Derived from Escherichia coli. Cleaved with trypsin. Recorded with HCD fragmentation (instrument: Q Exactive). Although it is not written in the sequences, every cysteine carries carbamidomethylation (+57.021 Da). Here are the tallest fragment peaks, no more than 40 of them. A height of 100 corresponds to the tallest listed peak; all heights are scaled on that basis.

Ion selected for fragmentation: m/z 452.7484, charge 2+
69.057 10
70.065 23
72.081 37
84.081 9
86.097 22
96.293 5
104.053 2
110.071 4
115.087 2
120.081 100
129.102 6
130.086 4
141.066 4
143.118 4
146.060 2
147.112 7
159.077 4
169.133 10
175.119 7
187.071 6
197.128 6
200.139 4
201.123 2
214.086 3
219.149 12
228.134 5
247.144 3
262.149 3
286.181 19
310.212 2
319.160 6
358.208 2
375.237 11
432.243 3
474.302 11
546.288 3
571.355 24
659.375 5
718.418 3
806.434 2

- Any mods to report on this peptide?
  Modifications to report: none.

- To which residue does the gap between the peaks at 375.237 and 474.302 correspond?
  Gap 99.065: valine (V), residue mass 99.068.

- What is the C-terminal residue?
  The residue is arginine (R).

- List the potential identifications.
  1. ADFPVLSR [99%]

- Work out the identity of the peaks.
  imm(F): 120.081
imm(V): 72.081
y5: 571.355
imm(P): 70.065
imm(L/I): 86.097
y5++: 286.181
y4: 474.302
y3: 375.237
internal PV-CO: 169.133
y1: 175.119
internal PV: 197.128
b2: 187.071
a2: 159.077
y2: 262.149
y6: 718.418
internal LS: 201.123
y3-NH3: 358.208
internal PVL: 310.212

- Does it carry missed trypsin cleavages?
  No site was missed.

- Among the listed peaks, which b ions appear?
  b2.

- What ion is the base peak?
  The peak at m/z 120.081 is the ion imm(F), which here means the immonium ion of phenylalanine.

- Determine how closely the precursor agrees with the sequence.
  The expected m/z is 452.7480, making the error +0.9 ppm.